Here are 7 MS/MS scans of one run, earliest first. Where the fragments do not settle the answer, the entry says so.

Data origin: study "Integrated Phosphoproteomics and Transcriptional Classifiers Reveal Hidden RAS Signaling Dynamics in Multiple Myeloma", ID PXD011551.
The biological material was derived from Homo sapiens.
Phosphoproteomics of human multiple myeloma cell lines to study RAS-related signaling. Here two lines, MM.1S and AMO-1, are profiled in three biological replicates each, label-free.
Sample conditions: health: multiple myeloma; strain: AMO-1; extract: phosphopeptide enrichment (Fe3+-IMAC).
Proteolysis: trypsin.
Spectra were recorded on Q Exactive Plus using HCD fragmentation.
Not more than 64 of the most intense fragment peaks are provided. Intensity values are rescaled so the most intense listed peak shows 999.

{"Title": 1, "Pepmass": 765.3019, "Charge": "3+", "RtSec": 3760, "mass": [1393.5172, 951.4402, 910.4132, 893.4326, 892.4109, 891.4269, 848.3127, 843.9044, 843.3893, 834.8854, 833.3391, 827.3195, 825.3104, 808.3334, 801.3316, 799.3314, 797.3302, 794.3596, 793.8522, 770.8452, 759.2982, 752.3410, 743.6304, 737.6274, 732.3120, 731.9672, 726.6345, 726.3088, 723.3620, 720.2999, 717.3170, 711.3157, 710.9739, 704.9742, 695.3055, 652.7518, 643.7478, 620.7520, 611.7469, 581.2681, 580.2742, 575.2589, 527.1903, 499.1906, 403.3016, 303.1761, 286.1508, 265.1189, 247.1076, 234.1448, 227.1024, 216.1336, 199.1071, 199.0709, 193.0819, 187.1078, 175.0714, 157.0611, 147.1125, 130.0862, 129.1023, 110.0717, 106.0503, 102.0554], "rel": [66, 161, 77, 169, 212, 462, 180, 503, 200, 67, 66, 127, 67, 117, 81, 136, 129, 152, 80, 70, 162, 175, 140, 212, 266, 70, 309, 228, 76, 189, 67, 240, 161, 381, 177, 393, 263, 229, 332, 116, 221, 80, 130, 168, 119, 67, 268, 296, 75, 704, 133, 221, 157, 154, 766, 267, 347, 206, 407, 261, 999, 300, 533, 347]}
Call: EYDHM[Oxidation]NGSRES[Phospho]PVDC[Carbamidomethyl]SVSK selected as M+1 (80%) / EYDHM[Oxidation]NGS[Phospho]RESPVDC[Carbamidomethyl]SVSK selected as M+1 (10%)
Peak annotations for the leading candidate: 147.1125 -> y(1) +K, 234.1448 -> y(2) +S, 580.2742 -> y(5) +C[Carbamidomethyl]SV, 695.3055 -> y(6) +D, 794.3596 -> y(7) +V, 891.4269 -> y(8) +P, 801.3316 -> y(14)²⁺, 129.1023 -> y(1)-H2O, 130.0862 -> y(1)-NH3, 216.1336 -> y(2)-H2O, 752.3410 -> y(14)-H3PO4²⁺, 527.1903 -> b(4)-H2O, 652.7518 -> b(11)-H3PO4²⁺, 808.3334 -> b(14)-H3PO4²⁺, 848.3127 -> b(14)-H2O²⁺, 102.0554 -> a(1), 265.1189 -> a(2), 732.3120 -> parent-H3PO4³⁺, 743.6304 -> parent-CH4SO³⁺, 759.2982 -> parent-NH3³⁺, 110.0717 -> immonium H

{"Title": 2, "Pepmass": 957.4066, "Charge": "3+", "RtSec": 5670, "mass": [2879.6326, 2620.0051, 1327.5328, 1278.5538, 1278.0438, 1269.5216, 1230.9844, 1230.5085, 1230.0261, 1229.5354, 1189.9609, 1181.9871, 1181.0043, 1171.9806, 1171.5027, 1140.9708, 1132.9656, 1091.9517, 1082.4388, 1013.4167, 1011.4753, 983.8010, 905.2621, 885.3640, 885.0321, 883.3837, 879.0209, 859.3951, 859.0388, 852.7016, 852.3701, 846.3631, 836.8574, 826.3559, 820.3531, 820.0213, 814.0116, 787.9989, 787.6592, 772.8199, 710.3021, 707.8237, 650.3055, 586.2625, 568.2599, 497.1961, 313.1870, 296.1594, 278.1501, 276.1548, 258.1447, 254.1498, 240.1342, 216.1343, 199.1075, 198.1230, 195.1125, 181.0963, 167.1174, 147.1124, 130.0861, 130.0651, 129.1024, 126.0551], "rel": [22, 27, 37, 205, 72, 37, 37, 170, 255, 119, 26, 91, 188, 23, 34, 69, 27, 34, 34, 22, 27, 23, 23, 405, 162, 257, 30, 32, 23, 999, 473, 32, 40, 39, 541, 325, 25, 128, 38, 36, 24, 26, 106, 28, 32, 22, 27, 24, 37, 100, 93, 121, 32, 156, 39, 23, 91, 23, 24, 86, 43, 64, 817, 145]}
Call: SKPPPTYES[Phospho]EEEDKC[Carbamidomethyl]KPMSYEEK selected as M+2 (55%) / SKPPPT[Phospho]YESEEEDKC[Carbamidomethyl]KPMSYEEK selected as M+2 (40%)
Peak annotations for the leading candidate: 147.1124 -> y(1) +K, 276.1548 -> y(2) +E, 568.2599 -> y(4) +YE, 883.3837 -> y(7) +PMS, 1011.4753 -> y(8) +K, 1171.5027 -> y(9) +C[Carbamidomethyl], 586.2625 -> y(9)²⁺, 650.3055 -> y(10)²⁺ +K, 707.8237 -> y(11)²⁺ +D, 836.8574 -> y(13)²⁺ +EE, 885.0321 -> y(21)³⁺, 216.1343 -> b(2) +SK, 313.1870 -> b(3) +P, 254.1498 -> b(5)²⁺ +PP, 129.1024 -> y(1)-H2O, 130.0861 -> y(1)-NH3, 258.1447 -> y(2)-H2O, 1181.0043 -> y(19)-H3PO4²⁺, 1229.5354 -> y(20)-H3PO4²⁺, 1269.5216 -> y(20)-H2O²⁺, 1278.0438 -> y(21)-H3PO4²⁺, 198.1230 -> b(2)-H2O, 199.1075 -> b(2)-NH3, 296.1594 -> b(3)-NH3, 885.3640 -> y(21)³⁺+i, 1278.5538 -> y(21)-H3PO4²⁺+i

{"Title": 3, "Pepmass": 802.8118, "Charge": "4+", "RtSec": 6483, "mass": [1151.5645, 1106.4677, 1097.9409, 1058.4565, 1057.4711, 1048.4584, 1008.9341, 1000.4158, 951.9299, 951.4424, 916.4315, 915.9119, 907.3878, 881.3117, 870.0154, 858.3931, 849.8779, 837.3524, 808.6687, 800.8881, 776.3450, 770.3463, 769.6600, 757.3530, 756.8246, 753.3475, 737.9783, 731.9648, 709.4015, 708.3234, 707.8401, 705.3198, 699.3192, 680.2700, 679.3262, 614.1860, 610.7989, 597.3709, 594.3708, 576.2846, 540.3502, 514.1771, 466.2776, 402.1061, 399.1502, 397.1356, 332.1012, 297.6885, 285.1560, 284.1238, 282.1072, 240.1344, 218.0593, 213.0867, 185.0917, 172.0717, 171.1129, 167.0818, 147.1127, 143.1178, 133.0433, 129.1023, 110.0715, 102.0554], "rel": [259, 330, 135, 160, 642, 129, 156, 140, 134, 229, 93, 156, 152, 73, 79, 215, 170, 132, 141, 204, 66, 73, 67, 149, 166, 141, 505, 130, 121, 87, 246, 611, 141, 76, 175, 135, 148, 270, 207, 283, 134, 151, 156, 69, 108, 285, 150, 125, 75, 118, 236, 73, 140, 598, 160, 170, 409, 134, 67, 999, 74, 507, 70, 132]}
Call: GLNGC[Carbamidomethyl]DS[Phospho]PDPDADDSVGHS[Phospho]PESEDKYRK selected as M+1 (95%)
Calculated monoisotopic mass: 3206.2173 Da | Intensity explained: 71% | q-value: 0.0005 | Stretches of unproven order: G1-L2, G4-S7, P8-D9, P10-D11, A12-D13, S15-V16, G17-S19, P20-E23, Y26-R27
Peak annotations: 147.1127 -> y(1) +K, 466.2776 -> y(3) +YR, 594.3708 -> y(4) +K, 297.6885 -> y(4)²⁺, 709.4015 -> y(5) +D, 1151.5645 -> y(9), 576.2846 -> y(9)²⁺, 756.8246 -> y(12)²⁺ +GHS[Phospho], 849.8779 -> y(14)²⁺ +SV, 907.3878 -> y(15)²⁺ +D, 1000.4158 -> y(17)²⁺ +AD, 1106.4677 -> y(19)²⁺ +PD, 737.9783 -> y(19)³⁺, 808.6687 -> y(21)³⁺ +PD, 171.1129 -> b(2) +GL, 285.1560 -> b(3) +N, 129.1023 -> y(1)-H2O, 610.7989 -> y(10)-H3PO4²⁺, 679.3262 -> y(11)-H3PO4²⁺, 707.8401 -> y(12)-H3PO4²⁺, 800.8881 -> y(14)-H3PO4²⁺, 858.3931 -> y(15)-H3PO4²⁺, 915.9119 -> y(16)-H3PO4²⁺, 951.4424 -> y(17)-H3PO4²⁺, 1008.9341 -> y(18)-H3PO4²⁺, 1057.4711 -> y(19)-H3PO4²⁺, 1097.9409 -> y(19)-NH3²⁺, 143.1178 -> a(2), 172.0717 -> int(NG), 185.0917 -> int(PD-CO), 213.0867 -> int(PD), 218.0593 -> int(GC[Carbamidomethyl]), 284.1238 -> int(PDA), 332.1012 -> int(NGC[Carbamidomethyl]), 399.1502 -> int(DPDA), 514.1771 -> int(PDADD), 102.0554 -> immonium E, 110.0715 -> immonium H, 133.0433 -> immonium C(cam)

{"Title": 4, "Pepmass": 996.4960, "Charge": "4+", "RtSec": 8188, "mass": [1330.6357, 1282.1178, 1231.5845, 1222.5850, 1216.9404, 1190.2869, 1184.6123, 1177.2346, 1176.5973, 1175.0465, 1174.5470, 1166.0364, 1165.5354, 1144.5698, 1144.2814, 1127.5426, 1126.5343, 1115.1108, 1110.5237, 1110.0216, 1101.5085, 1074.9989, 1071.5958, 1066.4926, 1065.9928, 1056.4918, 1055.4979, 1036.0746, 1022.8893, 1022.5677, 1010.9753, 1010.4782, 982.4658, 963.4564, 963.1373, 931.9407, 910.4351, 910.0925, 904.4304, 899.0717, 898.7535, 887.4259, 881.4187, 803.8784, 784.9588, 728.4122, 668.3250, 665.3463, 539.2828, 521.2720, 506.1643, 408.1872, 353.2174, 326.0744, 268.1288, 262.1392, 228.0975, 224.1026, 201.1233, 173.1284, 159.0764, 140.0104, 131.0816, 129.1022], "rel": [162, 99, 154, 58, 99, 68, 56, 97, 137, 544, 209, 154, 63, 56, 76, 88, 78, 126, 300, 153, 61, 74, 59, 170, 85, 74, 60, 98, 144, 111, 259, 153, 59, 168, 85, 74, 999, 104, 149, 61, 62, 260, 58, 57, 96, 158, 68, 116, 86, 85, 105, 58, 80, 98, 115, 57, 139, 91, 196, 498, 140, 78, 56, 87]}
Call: TVSS[Phospho]PPTS[Phospho]PRPGSAATVSASTSNIIPPRHQKPAGAPATK selected as M+1 (20%) / TVSSPPTS[Phospho]PRPGS[Phospho]AATVSASTSNIIPPRHQKPAGAPATK selected as M+1 (5%) / TVSS[Phospho]PPTSPRPGS[Phospho]AATVSASTSNIIPPRHQKPAGAPATK selected as M+1 (5%) / TVS[Phospho]S[Phospho]PPTSPRPGSAATVSASTSNIIPPRHQKPAGAPATK selected as M+1 (5%)
Peak annotations for the leading candidate: 728.4122 -> y(14)²⁺, 784.9588 -> y(15)²⁺ +I, 1036.0746 -> y(20)²⁺, 1071.5958 -> y(21)²⁺ +A, 1115.1108 -> y(22)²⁺ +S, 1022.5677 -> y(31)³⁺, 1176.5973 -> y(35)³⁺, 201.1233 -> b(2) +TV, 129.1022 -> y(1)-H2O, 173.1284 -> a(2)

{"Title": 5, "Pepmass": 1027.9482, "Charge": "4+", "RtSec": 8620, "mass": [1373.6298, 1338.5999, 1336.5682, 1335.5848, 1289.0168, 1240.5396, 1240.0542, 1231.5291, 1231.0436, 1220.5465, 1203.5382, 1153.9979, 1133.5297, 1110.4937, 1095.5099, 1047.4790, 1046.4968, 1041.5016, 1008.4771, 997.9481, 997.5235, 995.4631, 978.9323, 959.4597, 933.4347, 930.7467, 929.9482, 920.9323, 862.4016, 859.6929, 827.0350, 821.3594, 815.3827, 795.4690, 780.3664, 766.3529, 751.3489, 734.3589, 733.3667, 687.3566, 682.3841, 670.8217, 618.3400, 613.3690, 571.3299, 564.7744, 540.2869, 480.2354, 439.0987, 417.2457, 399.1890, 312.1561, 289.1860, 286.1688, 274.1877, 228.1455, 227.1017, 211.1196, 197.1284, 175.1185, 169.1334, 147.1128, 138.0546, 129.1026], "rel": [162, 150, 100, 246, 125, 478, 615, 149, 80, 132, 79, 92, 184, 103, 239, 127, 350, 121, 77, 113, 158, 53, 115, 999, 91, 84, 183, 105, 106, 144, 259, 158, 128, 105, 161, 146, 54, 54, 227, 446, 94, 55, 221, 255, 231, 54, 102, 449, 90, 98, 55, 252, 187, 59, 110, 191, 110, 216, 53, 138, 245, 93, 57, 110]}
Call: TAS[Phospho]VEYKGDGGRHPGDEAANGPASGDPVDSSSPEDAC[Carbamidomethyl]IVR selected as M+1 (55%) / T[Phospho]ASVEYKGDGGRHPGDEAANGPASGDPVDSSSPEDAC[Carbamidomethyl]IVR selected as M+1 (30%)
Peak annotations for the leading candidate: 175.1185 -> y(1) +R, 274.1877 -> y(2) +V, 618.3400 -> y(5) +AC[Carbamidomethyl]I, 733.3667 -> y(6) +D, 862.4016 -> y(7) +E, 959.4597 -> y(8) +P, 480.2354 -> y(8)²⁺, 1046.4968 -> y(9) +S, 1133.5297 -> y(10) +S, 1220.5465 -> y(11) +S, 1335.5848 -> y(12) +D, 766.3529 -> y(14)²⁺ +PV, 1231.5291 -> b(25)²⁺, 821.3594 -> b(25)³⁺, 1289.0168 -> b(26)²⁺ +D, 859.6929 -> b(26)³⁺, 1203.5382 -> y(11)-NH3, 933.4347 -> b(9)-H3PO4, 1047.4790 -> b(11)-H3PO4, 670.8217 -> b(13)-H3PO4²⁺, 997.9481 -> b(20)-H3PO4²⁺, 1110.4937 -> b(23)-H3PO4²⁺, 1240.0542 -> b(26)-H3PO4²⁺, 169.1334 -> int(PV-CO), 197.1284 -> int(PV), 227.1017 -> int(PE), 312.1561 -> int(DPV), 399.1890 -> int(PVDS)

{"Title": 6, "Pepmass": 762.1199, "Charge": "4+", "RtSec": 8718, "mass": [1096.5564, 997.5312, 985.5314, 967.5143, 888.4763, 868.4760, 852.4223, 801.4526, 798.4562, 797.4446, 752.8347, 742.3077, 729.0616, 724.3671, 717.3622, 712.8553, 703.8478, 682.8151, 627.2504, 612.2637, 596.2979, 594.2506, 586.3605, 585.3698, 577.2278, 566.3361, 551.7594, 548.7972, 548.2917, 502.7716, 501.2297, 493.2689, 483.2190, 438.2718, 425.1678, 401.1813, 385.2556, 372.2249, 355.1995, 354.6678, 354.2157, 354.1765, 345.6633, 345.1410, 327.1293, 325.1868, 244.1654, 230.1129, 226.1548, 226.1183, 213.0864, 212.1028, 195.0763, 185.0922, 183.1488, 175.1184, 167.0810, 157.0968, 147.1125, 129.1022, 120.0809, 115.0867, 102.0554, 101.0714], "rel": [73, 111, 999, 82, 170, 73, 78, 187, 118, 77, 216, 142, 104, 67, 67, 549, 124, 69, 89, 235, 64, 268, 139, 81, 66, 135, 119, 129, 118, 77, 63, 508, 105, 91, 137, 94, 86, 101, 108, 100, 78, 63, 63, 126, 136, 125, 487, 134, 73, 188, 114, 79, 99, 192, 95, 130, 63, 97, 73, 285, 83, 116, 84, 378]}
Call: QTDPST[Phospho]PQQESSKPLGGIQPSSQTIQPK selected as M+1 (60%) / QTDPS[Phospho]TPQQESSKPLGGIQPSSQTIQPK selected as M+1 (15%)
Peak annotations for the leading candidate: 147.1125 -> y(1) +K, 244.1654 -> y(2) +P, 372.2249 -> y(3) +Q, 586.3605 -> y(5) +TI, 801.4526 -> y(7) +SQ, 888.4763 -> y(8) +S, 985.5314 -> y(9) +P, 493.2689 -> y(9)²⁺, 230.1129 -> b(2) +QT, 345.1410 -> b(3) +D, 129.1022 -> y(1)-H2O, 226.1548 -> y(2)-H2O, 354.2157 -> y(3)-H2O, 355.1995 -> y(3)-NH3, 967.5143 -> y(9)-H2O, 1096.5564 -> y(10)-NH3, 548.2917 -> y(10)-H2O²⁺, 212.1028 -> b(2)-H2O, 213.0864 -> b(2)-NH3, 327.1293 -> b(3)-H2O, 425.1678 -> b(4)-NH3, 612.2637 -> b(6)-H3PO4, 101.0714 -> a(1), 157.0968 -> int(PS-CO), 167.0810 -> int(PS-H2O), 185.0922 -> int(PS), 226.1183 -> int(PQ), 325.1868 -> int(PLGG), 354.1765 -> int(PQQ), 438.2718 -> int(PLGGI), 483.2190 -> int(PQQE), 501.2297 -> int(PSSQT), 102.0554 -> immonium E, 548.7972 -> y(10)-H2O²⁺+i

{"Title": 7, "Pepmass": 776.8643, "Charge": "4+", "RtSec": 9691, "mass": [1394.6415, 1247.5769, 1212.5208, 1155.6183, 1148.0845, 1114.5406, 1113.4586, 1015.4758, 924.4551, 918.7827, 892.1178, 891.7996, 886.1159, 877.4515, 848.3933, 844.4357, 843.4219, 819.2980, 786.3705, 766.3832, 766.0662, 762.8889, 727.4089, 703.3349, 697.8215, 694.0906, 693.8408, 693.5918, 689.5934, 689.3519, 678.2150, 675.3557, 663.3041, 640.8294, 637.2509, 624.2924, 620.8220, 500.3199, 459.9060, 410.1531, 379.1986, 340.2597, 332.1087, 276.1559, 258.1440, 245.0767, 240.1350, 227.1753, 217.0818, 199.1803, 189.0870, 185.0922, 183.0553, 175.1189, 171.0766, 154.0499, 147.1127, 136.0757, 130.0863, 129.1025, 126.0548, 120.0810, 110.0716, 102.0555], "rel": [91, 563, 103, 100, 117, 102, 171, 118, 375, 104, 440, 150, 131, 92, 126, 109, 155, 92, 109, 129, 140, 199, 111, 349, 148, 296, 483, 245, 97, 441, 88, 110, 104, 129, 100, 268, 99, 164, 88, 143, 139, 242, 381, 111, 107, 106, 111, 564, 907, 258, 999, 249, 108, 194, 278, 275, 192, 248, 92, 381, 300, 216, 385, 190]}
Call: SEDPPTT[Phospho]PIRGNLLHFPSSQGEEEKEK selected as M+2 (65%) / SEDPPT[Phospho]TPIRGNLLHFPSSQGEEEKEK selected as M+2 (15%) / SEDPPT[Phospho]TPIRGN[Deamidated]LLHFPSSQGEEEKEK selected as M+1 (10%)
Peak annotations for the leading candidate: 147.1127 -> y(1) +K, 276.1559 -> y(2) +E, 848.3933 -> y(7), 1247.5769 -> y(11), 624.2924 -> y(11)²⁺, 1394.6415 -> y(12) +F, 697.8215 -> y(12)²⁺, 1148.0845 -> y(20)²⁺, 924.4551 -> y(24)³⁺, 693.5918 -> y(24)⁴⁺, 217.0818 -> b(2) +SE, 332.1087 -> b(3) +D, 786.3705 -> b(14)²⁺, 129.1025 -> y(1)-H2O, 130.0863 -> y(1)-NH3, 258.1440 -> y(2)-H2O, 189.0870 -> a(2), 102.0555 -> immonium E, 110.0716 -> immonium H, 120.0810 -> immonium F, 693.8408 -> y(24)⁴⁺+i, 694.0906 -> y(24)⁴⁺+2i